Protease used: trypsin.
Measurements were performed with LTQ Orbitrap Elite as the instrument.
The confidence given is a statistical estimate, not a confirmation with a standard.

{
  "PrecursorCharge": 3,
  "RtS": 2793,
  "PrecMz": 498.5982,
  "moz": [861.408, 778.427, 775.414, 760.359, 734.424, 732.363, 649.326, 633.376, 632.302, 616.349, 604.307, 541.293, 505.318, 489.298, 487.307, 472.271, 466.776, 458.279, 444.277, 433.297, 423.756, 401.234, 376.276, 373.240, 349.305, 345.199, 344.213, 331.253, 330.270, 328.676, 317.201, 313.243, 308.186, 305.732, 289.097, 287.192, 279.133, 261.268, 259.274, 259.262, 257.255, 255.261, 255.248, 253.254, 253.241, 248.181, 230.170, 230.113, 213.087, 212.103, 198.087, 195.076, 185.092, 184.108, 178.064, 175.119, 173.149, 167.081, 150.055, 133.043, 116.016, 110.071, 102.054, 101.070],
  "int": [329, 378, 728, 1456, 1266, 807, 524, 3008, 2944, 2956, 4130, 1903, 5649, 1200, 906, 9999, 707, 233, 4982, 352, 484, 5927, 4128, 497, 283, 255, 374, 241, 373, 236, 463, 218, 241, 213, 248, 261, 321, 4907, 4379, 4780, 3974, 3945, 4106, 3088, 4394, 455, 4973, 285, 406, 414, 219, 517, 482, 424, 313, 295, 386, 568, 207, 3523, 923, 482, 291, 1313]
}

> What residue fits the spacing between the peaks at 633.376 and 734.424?
The distance between the peaks is 101.048, which fits the residue mass of threonine (T), 101.048.

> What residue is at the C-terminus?
K, that is, lysine.

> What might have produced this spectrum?
[TMT6plex]-GGGAC[Carbamidomethyl]QTQEK[TMT6plex]
How sure: 99%
Next best: none

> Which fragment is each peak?
472.27 is b4; 401.23 is b3; 505.32 is y2; 444.28 is a4; 230.17 is cleaved tag; 604.31 is a5; 376.28 is y1; 133.04 is imm C(cam); 633.38 is y3; 616.35 is y3-NH3; 632.30 is b5; 760.36 is b6; 101.07 is imm Q; 734.42 is y4; 487.31 is y2-H2O; 732.36 is a6; 373.24 is a3; 212.10 is internal QT-H2O; 344.21 is b2; 861.41 is b7; 102.05 is imm E; 230.11 is internal QT; 287.19 is b1; 289.10 is internal C[Carbamidomethyl]Q; 308.19 is y3-H2O++